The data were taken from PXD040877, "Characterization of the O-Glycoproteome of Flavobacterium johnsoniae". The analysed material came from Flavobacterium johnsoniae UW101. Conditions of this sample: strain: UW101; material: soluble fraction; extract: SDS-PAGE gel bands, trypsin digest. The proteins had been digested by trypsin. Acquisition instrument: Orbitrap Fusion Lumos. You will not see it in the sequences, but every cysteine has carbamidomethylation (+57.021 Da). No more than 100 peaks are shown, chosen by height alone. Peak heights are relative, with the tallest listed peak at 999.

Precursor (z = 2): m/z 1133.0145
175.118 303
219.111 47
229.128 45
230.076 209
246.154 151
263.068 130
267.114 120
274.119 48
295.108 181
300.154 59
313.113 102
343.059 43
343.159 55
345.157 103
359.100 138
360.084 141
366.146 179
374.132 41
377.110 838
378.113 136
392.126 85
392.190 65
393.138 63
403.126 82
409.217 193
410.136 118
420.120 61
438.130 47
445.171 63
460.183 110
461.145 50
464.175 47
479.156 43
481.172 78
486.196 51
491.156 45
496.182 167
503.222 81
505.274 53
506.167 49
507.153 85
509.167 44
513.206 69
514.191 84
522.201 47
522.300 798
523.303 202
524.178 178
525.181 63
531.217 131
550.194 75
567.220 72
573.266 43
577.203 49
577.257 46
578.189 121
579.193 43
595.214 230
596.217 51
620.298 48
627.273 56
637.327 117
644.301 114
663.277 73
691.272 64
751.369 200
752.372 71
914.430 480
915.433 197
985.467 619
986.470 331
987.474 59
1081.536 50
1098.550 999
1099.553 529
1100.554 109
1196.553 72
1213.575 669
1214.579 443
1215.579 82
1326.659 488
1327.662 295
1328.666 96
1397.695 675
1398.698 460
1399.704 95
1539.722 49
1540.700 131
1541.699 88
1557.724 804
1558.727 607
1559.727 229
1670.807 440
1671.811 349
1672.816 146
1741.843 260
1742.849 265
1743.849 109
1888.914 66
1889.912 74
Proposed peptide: NDM(+15.99)FALCALDLAYNDLYAR - 99%
Mods: oxidation on M3 | Theoretical neutral mass: 2264.0242 Da | Precursor mass error: -4.3 ppm | From protein: L-Ala-D/L-amino acid epimerase (Fjoh_2168, A5FHW9) | Protein positions: 89-107 | Observed mass: 2264.014 Da
Fragment ions:
y1	175.12
int. FA	219.11
y2-NH3	229.13
b2	230.08
y2	246.15
int. DM(+15.99)	263.07
int. M(+15.99)F-CO	267.11
int. LC	274.12
int. M(+15.99)F	295.11
int. ALD	300.15
b3-CH4SO	313.11
int. NDL	343.16
int. ALC	345.16
b3-H2O	359.10
b3-NH3	360.08
int. M(+15.99)FA	366.15
b3	377.11
b3 isotope	378.11
y3-NH3	392.19
int. YND	393.14
y3	409.22
int. DM(+15.99)F	410.14
b4-CH4SO	460.18
int. AYND	464.18
int. DM(+15.99)FA	481.17
a4	496.18
y4-NH3	505.27
b4-H2O	506.17
b4-NH3	507.15
y4	522.30
y4 isotope	523.30
b4	524.18
b4 isotope	525.18
b5-CH4SO	531.22
a5	567.22
b5-H2O	577.20
b5-NH3	578.19
b5-NH3 isotope	579.19
b5	595.21
b5 isotope	596.22
y5-NH3	620.30
y5	637.33
b6-CH4SO	644.30
b6-NH3	691.27
y6	751.37
y6 isotope	752.37
y7	914.43
y7 isotope	915.43
y8	985.47
y8 isotope	986.47
y8 2nd isotope	987.47
y9	1098.55
y9 isotope	1099.55
y9 2nd isotope	1100.55
y10-NH3	1196.55
y10	1213.58
y10 isotope	1214.58
y10 2nd isotope	1215.58
y11	1326.66
y11 isotope	1327.66
y11 2nd isotope	1328.67
y12	1397.70
y12 isotope	1398.70
y12 2nd isotope	1399.70
y13-H2O	1539.72
y13-NH3	1540.70
y13-NH3 isotope	1541.70
y13	1557.72
y13 isotope	1558.73
y13 2nd isotope	1559.73
y14	1670.81
y14 isotope	1671.81
y14 2nd isotope	1672.82
y15	1741.84
y15 isotope	1742.85
y15 2nd isotope	1743.85
y16	1888.91
y16 isotope	1889.91